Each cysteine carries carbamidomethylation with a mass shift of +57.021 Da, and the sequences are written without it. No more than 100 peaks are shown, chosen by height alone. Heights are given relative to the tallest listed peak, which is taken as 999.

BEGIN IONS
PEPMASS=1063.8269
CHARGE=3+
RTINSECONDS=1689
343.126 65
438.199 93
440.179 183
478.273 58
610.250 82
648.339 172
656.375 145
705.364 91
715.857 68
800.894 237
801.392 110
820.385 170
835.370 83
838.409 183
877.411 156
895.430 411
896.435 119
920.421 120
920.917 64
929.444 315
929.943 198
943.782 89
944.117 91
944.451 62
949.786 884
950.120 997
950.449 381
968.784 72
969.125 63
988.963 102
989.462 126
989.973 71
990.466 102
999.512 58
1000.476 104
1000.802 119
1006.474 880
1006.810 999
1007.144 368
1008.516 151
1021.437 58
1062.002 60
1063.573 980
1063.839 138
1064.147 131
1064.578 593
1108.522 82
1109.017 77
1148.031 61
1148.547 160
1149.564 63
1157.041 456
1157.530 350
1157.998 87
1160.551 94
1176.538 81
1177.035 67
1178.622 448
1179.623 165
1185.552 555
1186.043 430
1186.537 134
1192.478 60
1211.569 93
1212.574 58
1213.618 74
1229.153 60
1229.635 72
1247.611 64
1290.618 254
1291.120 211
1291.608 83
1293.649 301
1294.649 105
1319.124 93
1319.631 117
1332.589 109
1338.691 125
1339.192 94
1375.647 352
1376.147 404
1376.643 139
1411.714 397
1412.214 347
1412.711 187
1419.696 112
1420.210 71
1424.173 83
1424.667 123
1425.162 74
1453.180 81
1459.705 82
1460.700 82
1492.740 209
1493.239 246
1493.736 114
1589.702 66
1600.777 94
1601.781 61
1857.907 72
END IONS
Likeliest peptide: GDP[Oxidation]GPP[Oxidation]GPIGPP[Oxidation]GGMP[Oxidation]GSP[Oxidation]GHDGLIGPP[Oxidation]GP[Oxidation]PGER - about even or GDP[Oxidation]GPP[Oxidation]GPIGPPGGM[Oxidation]P[Oxidation]GSP[Oxidation]GHDGLIGPP[Oxidation]GPP[Oxidation]GER - less likely
The fragments leave the site open.
What each peak is for the first candidate: 343.126 b4, 438.199 internal P[Oxidation]GPP[Oxidation]G, 440.179 b5, 610.250 b7, 715.857 y14^2+, 800.894 y16^2+, 801.392 y16^2+ isotope, 820.385 b9, 838.409 y8, 877.411 b10, 895.430 y9, 896.435 y9 isotope, 929.444 y19^2+, 929.943 y19^2+ isotope, 1006.474 y32^3+, 1006.810 y32^3+ isotope, 1007.144 y32^3+ 2nd isotope, 1008.516 y10, 1108.522 y23^2+, 1109.017 y23^2+ isotope, 1148.031 b25^2+, 1157.041 y24^2+, 1176.538 b26^2+, 1177.035 b26^2+ isotope, 1178.622 y12, 1179.623 y12 isotope, 1185.552 y25^2+, 1290.618 y27^2+, 1291.120 y27^2+ isotope, 1293.649 y13, 1294.649 y13 isotope, 1319.124 y28^2+, 1319.631 y28^2+ isotope, 1332.589 b15, 1375.647 y29^2+, 1376.147 y29^2+ isotope, 1376.643 y29^2+ 2nd isotope, 1424.173 y30^2+, 1424.667 y30^2+ isotope, 1425.162 y30^2+ 2nd isotope, 1589.702 b18, 1600.777 y16, 1601.781 y16 isotope, 1857.907 y19

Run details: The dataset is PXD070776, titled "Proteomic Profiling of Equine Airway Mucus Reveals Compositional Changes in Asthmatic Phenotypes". This one is from Equus caballus. The sample: material: airway mucus from bronchoalveolar lavage fluid; extract: Alcian Blue precipitated mucus pellet, FASP tryptic digest. The digesting enzyme was trypsin. The measurements used Q Exactive HF as the mass spectrometer and HCD for fragmentation.